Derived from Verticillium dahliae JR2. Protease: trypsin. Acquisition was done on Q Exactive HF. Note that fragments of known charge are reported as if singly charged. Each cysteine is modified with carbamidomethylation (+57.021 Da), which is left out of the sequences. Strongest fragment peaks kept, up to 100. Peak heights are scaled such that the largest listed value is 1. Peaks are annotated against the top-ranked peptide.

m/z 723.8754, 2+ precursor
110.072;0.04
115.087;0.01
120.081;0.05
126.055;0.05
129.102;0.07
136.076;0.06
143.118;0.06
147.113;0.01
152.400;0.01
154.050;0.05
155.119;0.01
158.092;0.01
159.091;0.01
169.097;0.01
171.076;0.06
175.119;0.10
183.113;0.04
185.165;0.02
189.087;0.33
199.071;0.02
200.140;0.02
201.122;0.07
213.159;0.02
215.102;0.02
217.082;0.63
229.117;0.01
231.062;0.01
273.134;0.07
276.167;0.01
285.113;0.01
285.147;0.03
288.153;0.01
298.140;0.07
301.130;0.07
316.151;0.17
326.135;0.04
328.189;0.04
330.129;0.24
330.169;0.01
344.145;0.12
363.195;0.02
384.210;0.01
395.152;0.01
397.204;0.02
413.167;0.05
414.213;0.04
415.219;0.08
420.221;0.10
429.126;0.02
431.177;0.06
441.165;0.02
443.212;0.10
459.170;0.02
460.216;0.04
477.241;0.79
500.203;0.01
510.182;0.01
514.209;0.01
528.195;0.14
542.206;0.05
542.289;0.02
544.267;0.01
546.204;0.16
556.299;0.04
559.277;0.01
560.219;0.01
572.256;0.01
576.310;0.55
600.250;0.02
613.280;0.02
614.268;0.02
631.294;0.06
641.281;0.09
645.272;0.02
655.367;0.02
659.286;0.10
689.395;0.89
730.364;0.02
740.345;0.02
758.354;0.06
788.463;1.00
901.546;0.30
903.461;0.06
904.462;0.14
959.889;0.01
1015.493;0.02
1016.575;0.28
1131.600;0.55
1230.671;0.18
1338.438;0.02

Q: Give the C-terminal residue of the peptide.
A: Arginine, written R.

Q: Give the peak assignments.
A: 175.12 (y1 +R), 276.17 (y2 +T), 363.20 (y3 +S), 420.22 (y4 +G), 477.24 (y5 +G), 576.31 (y6 +V), 689.40 (y7 +L), 788.46 (y8 +V), 901.55 (y9 +I), 1016.58 (y10 +D), 1131.60 (y11 +D), 1230.67 (y12 +V), 217.08 (b2 +SE), 316.15 (b3 +V), 431.18 (b4 +D), 546.20 (b5 +D), 659.29 (b6 +I), 758.35 (b7 +V), 158.09 (y1-NH3), 460.22 (y5-NH3), 199.07 (b2-H2O), 298.14 (b3-H2O), 413.17 (b4-H2O), 528.20 (b5-H2O), 641.28 (b6-H2O), 740.35 (b7-H2O), 189.09 (a2), 288.15 (a3), 631.29 (a6), 730.36 (a7), 185.17 (int(IV-CO)), 201.12 (int(EV-CO)), 213.16 (int(IV)), 215.10 (int(VD)), 229.12 (int(EV)), 231.06 (int(DD)), 326.14 (int(EVD-H2O)), 328.19 (int(DIV)), 330.13 (int(VDD)), 344.15 (int(EVD)), 443.21 (int(VDDI)), 459.17 (int(EVDD))

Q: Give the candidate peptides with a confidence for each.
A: SEVDDIVLVGGSTR [very high]

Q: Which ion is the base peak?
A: Identity of m/z 788.463: y8 - the last 8 residues (VLVGGSTR), charge 1+.

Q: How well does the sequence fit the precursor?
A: 0.0 ppm, based on a calculated m/z of 723.8754.

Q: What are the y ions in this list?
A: y1, y2, y3, y4, y5, y6, y7, y8, y9, y10, y11 and y12.